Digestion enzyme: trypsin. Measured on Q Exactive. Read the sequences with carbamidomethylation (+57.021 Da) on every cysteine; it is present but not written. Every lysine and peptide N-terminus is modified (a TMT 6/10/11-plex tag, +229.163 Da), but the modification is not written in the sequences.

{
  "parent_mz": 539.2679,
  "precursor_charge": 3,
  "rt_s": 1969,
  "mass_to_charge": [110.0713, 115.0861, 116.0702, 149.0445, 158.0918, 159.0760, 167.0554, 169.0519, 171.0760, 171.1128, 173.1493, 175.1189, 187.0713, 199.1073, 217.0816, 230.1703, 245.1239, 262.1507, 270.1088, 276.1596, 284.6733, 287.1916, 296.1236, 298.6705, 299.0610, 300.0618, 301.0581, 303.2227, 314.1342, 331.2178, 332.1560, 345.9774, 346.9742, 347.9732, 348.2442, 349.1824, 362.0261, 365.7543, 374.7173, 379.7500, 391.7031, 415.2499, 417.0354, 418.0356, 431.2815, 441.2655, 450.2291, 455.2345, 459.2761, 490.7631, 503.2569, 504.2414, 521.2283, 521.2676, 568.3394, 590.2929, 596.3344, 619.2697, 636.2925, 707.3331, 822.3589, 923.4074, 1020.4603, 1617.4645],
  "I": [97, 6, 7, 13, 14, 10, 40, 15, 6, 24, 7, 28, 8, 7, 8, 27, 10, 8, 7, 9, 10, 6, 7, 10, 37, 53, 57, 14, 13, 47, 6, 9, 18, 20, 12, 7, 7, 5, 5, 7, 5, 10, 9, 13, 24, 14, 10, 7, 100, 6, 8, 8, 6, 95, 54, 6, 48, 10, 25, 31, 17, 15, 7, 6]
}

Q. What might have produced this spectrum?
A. TQHPTDAN(deam)ATSSR
Match confidence: 99%
Competing matches: none close

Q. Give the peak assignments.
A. b2 at 459.2761; immonium H at 110.0713; y5 at 521.2676; a3 at 568.3394; b3 at 596.3344; b1 at 331.2178; y7 at 707.3331; y1 at 175.1189; intact tag at 230.1703; y6 at 636.2925; a2 at 431.2815; int. PT-CO at 171.1128; y8 at 822.3589; y9 at 923.4074; b2-H2O at 441.2655; y1-NH3 at 158.0918; a1 at 303.2227; int. PTD at 314.1342; y2-NH3 at 245.1239; int. DA-CO at 159.0760; y4 at 450.2291; y6-NH3 at 619.2697; b3^2 at 298.6705; y2 at 262.1507; int. TD at 217.0816; int. DA at 187.0713; y5-NH3 at 504.2414; y5-H2O at 503.2569; y10 at 1020.4603; int. PT at 199.1073; int. PTD-H2O at 296.1236; b6^2 at 455.2345; y3 at 349.1824; y3-NH3 at 332.1560

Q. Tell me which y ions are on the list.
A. y1, y2, y3, y4, y5, y6, y7, y8, y9 and y10.

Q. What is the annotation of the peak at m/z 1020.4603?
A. Identity of m/z 1020.4603: y10 - the last 10 residues (PTDANATSSR), charge 1+.

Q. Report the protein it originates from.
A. Kinesin-like protein KIF18B (KIF18B, Q86Y91), residues 211 to 223.

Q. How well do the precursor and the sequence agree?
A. +1.1 ppm, based on a calculated m/z of 539.2673.